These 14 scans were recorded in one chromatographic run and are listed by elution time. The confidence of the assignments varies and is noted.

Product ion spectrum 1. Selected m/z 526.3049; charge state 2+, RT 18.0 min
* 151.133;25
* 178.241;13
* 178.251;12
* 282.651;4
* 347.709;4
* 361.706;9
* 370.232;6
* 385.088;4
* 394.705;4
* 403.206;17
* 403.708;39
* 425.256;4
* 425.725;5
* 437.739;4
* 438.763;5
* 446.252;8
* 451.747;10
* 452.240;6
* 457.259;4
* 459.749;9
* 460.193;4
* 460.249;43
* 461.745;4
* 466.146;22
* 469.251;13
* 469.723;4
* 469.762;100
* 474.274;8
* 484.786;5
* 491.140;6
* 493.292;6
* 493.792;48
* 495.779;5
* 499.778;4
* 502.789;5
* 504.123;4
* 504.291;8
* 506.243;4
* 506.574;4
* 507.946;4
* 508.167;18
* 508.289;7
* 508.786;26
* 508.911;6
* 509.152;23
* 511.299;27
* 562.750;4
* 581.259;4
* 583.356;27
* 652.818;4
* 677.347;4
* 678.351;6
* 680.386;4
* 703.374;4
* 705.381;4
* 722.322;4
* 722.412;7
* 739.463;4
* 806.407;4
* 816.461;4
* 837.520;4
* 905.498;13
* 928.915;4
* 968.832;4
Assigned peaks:
m/z 361.706: b6 2+
m/z 370.232: y6 2+
m/z 425.256: y7-H2O 2+
m/z 451.747: b8-H2O 2+
m/z 452.240: b8-NH3 2+
m/z 469.251: b4
m/z 474.274: y8-NH3 2+
m/z 583.356: y5
m/z 705.381: b6-NH3
m/z 722.412: b6
m/z 739.463: y6
Call: SPQRPRPTL - 35%

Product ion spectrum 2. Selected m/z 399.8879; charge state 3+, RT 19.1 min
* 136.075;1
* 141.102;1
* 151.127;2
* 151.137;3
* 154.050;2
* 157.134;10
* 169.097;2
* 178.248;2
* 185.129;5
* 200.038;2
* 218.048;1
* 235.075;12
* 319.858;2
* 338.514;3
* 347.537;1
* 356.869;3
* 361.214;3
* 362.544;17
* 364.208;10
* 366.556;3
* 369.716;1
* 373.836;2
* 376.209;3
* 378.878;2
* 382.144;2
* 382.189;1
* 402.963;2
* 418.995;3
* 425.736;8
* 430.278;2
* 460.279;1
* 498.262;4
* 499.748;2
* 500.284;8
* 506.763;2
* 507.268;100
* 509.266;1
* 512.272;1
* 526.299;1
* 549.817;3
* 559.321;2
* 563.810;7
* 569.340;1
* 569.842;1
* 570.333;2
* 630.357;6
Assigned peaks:
m/z 136.075: Y immonium
m/z 157.134: a2
m/z 185.129: b2
m/z 338.514: y7 3+
m/z 361.214: y5 2+
m/z 376.209: y8 3+
m/z 425.736: y6 2+
m/z 498.262: y7-H2O 2+
m/z 507.268: y7 2+
m/z 512.272: b8 2+
m/z 563.810: y8 2+
Call: ALYEYARRR - 95%

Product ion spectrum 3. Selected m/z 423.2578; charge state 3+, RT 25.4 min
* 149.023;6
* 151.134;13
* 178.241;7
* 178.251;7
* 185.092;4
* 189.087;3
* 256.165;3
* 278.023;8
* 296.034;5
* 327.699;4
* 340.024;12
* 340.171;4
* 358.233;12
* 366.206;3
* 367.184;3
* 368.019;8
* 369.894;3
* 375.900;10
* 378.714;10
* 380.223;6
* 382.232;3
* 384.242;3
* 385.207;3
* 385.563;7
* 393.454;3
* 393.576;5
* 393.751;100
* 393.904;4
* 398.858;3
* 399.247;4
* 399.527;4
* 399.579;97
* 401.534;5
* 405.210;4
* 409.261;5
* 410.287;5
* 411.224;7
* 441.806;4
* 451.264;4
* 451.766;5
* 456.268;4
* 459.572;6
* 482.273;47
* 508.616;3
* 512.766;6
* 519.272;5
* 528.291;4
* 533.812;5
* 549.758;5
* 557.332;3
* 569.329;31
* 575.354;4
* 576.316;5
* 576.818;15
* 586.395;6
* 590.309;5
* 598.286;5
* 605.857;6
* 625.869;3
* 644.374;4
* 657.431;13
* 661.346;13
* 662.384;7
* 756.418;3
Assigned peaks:
m/z 385.563: y10 3+
m/z 393.751: y7 2+
m/z 451.264: y8 2+
m/z 451.766: y8 2+ 13C
m/z 456.268: y4-NH3
m/z 482.273: b4
m/z 569.329: y10-NH3 2+
Call: IPRDSLLRRAA - 60%

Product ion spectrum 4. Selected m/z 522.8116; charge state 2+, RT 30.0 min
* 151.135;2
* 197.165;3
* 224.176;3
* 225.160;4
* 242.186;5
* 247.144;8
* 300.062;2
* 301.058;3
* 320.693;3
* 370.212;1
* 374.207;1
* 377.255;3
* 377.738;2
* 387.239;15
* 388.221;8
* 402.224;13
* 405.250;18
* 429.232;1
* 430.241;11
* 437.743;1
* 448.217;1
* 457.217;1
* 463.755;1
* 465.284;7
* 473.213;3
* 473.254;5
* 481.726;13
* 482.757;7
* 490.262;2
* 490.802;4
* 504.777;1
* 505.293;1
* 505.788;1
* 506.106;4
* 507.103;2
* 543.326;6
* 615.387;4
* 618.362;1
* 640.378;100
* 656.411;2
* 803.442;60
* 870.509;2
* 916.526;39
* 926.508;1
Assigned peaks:
m/z 224.176: b2-H2O
m/z 225.160: b2-NH3
m/z 242.186: b2
m/z 320.693: y6 2+
m/z 374.207: internal LYP
m/z 377.255: a3
m/z 387.239: b3-H2O
m/z 388.221: b3-NH3
m/z 402.224: y7 2+
m/z 405.250: b3
m/z 430.241: y4
m/z 543.326: y5
m/z 615.387: b5
m/z 640.378: y6
m/z 803.442: y7
m/z 870.509: b8
m/z 916.526: y8
Call: KLYPLPSAR - 95%

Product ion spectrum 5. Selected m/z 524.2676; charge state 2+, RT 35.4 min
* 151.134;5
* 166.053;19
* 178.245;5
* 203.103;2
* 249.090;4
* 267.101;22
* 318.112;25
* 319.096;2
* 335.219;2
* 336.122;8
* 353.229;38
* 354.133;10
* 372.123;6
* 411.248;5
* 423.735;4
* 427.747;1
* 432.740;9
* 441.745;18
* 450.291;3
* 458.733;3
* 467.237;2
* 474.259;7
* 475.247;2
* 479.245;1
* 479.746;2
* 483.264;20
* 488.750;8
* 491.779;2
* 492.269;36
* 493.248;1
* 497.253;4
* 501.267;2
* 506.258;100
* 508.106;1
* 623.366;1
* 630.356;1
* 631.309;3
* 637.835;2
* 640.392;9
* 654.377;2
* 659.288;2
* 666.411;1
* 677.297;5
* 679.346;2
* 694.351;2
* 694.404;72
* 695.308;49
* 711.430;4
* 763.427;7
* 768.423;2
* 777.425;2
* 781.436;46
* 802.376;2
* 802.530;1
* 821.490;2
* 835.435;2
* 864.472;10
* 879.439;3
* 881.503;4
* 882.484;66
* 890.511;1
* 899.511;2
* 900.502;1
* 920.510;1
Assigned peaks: none
Call: no peptide assigned

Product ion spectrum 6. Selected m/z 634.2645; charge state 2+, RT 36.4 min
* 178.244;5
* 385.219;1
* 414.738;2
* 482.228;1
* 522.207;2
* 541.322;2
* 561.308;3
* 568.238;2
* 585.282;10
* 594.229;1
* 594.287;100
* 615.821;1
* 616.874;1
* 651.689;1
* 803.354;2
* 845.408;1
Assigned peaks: none
Call: unknown

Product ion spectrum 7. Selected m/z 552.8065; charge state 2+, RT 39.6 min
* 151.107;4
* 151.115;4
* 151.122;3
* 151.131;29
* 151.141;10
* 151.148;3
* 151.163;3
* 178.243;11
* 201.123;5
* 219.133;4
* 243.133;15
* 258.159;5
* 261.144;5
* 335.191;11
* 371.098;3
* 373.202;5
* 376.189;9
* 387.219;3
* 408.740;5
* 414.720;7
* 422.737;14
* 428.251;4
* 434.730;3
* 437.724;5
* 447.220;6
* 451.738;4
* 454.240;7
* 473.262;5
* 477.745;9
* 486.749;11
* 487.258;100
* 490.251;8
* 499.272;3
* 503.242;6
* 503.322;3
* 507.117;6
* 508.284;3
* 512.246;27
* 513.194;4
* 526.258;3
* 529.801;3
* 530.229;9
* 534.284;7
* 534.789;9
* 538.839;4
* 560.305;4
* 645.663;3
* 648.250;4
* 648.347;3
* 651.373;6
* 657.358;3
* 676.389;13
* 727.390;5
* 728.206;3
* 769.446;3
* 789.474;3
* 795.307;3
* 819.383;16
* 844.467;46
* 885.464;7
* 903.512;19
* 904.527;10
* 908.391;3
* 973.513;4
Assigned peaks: none
Call: not identified
A peptide near this m/z would explain some peaks: APREPPPVEL, charge 2, m/z 552.81; its peaks: y2 261.144, b4 454.240, b6 648.347, y6 651.373, b8 844.467, b9 973.513

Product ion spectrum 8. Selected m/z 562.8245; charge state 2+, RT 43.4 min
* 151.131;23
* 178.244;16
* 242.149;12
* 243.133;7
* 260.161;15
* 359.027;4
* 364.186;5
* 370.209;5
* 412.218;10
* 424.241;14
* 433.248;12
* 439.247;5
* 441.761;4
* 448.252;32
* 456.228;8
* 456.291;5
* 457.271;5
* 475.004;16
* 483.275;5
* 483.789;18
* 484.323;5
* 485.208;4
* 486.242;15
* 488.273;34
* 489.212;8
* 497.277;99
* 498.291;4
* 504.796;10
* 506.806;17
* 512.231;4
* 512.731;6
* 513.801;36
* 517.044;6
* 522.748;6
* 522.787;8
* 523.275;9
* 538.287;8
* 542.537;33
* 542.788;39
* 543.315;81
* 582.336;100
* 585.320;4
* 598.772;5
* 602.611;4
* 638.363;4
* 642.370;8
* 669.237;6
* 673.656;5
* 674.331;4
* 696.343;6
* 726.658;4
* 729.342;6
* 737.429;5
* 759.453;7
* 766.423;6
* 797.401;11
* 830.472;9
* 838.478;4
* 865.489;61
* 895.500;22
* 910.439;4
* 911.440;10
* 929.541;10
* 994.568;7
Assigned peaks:
m/z 242.149: y2-H2O
m/z 243.133: y2-NH3
m/z 260.161: y2
m/z 412.218: internal PSVQ
m/z 424.241: b9-H2O 2+
m/z 433.248: b9 2+
m/z 488.273: b10-H2O 2+
m/z 497.277: b10 2+
m/z 543.315: y5
m/z 582.336: b6
m/z 766.423: b8
m/z 865.489: b9
Call: APRASVPSVQI - 90%

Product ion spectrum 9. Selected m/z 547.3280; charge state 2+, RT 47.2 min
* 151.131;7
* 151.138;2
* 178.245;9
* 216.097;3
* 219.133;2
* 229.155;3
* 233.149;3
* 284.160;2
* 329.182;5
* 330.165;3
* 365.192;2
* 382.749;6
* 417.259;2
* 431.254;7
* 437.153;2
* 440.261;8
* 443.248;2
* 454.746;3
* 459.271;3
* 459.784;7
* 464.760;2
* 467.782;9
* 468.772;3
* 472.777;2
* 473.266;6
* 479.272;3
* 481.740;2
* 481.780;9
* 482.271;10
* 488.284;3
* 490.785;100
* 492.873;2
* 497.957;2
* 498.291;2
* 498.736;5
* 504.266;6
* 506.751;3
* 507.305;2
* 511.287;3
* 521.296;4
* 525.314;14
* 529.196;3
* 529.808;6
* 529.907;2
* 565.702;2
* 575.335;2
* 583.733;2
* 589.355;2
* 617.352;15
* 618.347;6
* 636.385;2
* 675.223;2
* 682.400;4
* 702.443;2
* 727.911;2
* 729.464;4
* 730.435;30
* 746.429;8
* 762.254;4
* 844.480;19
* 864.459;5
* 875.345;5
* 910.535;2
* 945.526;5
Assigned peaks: none
Call: unknown

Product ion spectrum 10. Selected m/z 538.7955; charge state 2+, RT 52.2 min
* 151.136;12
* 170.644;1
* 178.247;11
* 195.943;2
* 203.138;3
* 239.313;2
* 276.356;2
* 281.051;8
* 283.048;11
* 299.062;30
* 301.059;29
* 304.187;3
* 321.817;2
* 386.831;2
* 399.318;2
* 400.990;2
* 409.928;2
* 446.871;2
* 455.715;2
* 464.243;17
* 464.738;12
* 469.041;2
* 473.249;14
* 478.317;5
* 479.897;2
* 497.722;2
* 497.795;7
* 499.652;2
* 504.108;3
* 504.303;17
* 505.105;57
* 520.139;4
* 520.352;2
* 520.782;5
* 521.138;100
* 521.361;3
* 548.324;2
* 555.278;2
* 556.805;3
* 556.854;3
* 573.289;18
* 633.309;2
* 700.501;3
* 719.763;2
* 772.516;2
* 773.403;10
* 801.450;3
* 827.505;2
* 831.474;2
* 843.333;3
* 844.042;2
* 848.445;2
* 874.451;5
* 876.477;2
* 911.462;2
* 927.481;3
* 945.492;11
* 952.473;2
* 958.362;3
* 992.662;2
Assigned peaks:
m/z 203.138: y2
m/z 304.187: y3
m/z 504.303: y5
m/z 555.278: b6-H2O
m/z 573.289: b6
m/z 773.403: b8
m/z 874.451: b9
m/z 927.481: b10-H2O
m/z 945.492: b10
Call: SPSTTVTVTAL - 90%

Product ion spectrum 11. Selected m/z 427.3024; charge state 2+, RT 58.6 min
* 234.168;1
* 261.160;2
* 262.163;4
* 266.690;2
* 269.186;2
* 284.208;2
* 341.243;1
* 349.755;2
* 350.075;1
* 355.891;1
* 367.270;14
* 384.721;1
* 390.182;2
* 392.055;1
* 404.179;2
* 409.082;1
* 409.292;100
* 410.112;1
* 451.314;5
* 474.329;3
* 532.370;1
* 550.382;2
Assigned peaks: none
Call: unassigned

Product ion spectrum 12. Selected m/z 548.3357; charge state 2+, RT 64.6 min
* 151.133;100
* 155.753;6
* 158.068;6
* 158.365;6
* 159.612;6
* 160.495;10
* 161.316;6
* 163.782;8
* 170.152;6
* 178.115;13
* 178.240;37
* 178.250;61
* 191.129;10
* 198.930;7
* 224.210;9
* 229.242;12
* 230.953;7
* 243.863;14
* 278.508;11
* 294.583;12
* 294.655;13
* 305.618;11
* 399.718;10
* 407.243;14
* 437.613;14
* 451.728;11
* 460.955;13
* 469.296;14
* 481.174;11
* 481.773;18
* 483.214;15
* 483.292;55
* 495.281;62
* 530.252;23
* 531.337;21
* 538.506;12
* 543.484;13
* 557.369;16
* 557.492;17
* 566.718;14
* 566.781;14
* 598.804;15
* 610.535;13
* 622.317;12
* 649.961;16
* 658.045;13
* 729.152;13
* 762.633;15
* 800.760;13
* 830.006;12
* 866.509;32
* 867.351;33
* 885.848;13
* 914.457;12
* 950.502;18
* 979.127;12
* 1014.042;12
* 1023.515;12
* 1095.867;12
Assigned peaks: none
Call: no confident match

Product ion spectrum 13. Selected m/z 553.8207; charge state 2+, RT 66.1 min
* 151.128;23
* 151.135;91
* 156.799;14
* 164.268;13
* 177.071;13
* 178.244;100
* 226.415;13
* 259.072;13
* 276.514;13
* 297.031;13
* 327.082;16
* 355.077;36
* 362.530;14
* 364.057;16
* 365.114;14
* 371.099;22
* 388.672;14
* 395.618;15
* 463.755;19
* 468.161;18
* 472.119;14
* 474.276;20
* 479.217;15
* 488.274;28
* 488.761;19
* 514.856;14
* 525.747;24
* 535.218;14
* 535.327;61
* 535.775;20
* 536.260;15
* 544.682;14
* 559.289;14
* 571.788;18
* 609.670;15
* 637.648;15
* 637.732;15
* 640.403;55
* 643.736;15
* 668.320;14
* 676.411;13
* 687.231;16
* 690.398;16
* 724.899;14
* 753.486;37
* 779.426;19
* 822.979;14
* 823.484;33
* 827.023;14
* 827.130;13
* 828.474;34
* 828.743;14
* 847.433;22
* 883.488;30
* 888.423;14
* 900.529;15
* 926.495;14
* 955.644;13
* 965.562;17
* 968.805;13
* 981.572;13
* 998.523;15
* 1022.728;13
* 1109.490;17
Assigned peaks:
m/z 488.274: b8 2+
m/z 559.289: b5
m/z 676.411: y5
m/z 823.484: y6
m/z 828.474: b7
Call: SPVFQRLFL - 65%

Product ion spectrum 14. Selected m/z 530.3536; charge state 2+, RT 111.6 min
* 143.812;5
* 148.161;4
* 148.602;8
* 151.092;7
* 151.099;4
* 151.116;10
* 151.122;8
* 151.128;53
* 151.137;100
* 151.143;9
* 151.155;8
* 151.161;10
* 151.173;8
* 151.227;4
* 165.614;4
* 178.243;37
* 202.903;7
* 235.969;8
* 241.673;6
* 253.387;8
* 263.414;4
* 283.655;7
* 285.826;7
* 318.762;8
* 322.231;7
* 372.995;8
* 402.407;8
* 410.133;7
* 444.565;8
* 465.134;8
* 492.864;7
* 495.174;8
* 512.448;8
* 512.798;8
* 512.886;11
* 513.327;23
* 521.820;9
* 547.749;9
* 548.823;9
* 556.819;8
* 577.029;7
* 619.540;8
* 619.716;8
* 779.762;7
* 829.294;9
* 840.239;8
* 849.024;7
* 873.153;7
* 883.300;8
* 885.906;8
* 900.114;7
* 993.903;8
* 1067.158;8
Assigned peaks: none
Call: no reliable match

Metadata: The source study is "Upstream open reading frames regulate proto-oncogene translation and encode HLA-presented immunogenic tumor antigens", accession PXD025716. Material from Homo sapiens was analysed. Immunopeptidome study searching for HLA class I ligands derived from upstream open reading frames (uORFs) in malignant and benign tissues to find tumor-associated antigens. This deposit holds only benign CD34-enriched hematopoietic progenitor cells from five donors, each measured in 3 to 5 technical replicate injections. Experimental condition: material: CD34-enriched hematopoietic progenitor cells from mobilized blood; clinical group: benign (no hematological malignancy); extract: HLA class I peptides (W6/32 immunoaffinity); method: nano-LC-MS/MS, Orbitrap Fusion Lumos, CID, positive. Digestion: none; peptides measured without protease treatment. The method of fragmentation was CID.